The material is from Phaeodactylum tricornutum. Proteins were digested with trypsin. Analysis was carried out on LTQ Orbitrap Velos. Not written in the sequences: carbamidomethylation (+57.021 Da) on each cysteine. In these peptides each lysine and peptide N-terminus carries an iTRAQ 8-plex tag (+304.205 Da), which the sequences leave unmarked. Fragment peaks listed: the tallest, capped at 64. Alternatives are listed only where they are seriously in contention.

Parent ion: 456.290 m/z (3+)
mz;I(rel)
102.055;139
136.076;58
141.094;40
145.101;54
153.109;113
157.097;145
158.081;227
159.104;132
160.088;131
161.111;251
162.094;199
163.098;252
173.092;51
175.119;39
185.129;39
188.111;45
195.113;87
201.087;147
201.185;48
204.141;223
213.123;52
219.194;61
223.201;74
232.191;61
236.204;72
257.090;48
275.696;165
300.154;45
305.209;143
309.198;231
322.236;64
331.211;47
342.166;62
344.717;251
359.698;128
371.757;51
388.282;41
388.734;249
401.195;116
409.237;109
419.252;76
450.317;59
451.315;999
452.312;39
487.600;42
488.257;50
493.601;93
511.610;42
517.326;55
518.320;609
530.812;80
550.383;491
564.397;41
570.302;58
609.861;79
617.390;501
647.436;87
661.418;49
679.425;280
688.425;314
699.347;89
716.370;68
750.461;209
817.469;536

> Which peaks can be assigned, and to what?
102.055 is Imm-E | 157.097 is int(GV) | 173.092 is int(AE-CO) | 201.087 is int(AE) | 275.696 is y2^2 | 300.154 is int(VAE) | 305.209 is whole tag | 331.211 is y3-H2O^2 | 419.252 is b2 | 451.315 is y1 | 518.320 is b3 | 550.383 is y2 | 617.390 is b4 | 661.418 is y3-H2O | 679.425 is y3 | 688.425 is b5 | 750.461 is y4 | 817.469 is b6

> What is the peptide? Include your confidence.
#1 GGVVAEVK [0.99]

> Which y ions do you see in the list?
y1, y2, y3 and y4.

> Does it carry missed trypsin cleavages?
None.

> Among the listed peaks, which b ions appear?
b2, b3, b4, b5 and b6.

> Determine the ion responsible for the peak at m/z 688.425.
m/z 688.425, ion b5, the first 5 residues (GGVVA), charge 1+.